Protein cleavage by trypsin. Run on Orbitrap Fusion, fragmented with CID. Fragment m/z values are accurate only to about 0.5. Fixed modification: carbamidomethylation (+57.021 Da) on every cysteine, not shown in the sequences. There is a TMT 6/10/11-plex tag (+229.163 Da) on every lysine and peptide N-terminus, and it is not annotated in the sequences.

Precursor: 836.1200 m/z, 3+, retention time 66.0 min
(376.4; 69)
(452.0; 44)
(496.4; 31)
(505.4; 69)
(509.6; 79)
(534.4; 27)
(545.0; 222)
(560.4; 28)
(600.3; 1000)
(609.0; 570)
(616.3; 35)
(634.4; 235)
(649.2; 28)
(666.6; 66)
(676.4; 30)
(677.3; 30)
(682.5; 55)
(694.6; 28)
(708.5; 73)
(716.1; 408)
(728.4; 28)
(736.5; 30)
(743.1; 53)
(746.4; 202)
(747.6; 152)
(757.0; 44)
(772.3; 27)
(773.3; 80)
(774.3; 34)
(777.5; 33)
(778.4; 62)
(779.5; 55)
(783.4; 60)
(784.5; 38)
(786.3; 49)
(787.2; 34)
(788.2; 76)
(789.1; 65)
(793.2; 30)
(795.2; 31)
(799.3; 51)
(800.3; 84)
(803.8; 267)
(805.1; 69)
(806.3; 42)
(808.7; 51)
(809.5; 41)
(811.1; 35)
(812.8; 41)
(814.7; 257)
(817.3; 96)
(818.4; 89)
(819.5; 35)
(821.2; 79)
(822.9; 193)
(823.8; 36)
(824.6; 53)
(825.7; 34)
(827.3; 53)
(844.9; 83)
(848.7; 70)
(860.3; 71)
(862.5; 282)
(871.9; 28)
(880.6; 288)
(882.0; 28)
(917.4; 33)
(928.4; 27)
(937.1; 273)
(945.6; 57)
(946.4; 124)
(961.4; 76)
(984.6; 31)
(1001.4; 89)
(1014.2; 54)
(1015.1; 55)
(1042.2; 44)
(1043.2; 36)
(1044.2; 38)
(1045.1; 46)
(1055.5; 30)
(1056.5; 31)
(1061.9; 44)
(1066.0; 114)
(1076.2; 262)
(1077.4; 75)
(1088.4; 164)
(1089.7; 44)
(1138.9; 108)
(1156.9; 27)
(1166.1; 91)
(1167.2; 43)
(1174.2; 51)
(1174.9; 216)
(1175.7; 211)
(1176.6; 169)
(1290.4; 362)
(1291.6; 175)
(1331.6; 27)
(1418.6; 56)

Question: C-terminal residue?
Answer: K (lysine).

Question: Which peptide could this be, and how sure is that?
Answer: TSTDLDVDVDQPKEEK
Match confidence: very strong

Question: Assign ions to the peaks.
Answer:
y1 376.4
y2 505.4
y5++ 545.0
y6++ 609.0
y8++ 716.1
y10++ 822.9
y11++ 880.6
y14++ 1045.1
b5 747.6
b6 862.5
b7 961.4
b10 1290.4
b11 1418.6
b14++ 1001.4
b15++ 1066.0
y3 or b4 634.4
y12++ or b13++ 937.1
y15++ or y5 1088.4
b10 M+1 1291.6

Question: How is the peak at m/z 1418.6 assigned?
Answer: m/z 1418.6 is due to b11, that is, the first 11 residues (TSTDLDVDVDQ), charge 1+.

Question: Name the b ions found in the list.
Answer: b5, b6, b7, b10, b11, b14 and b15.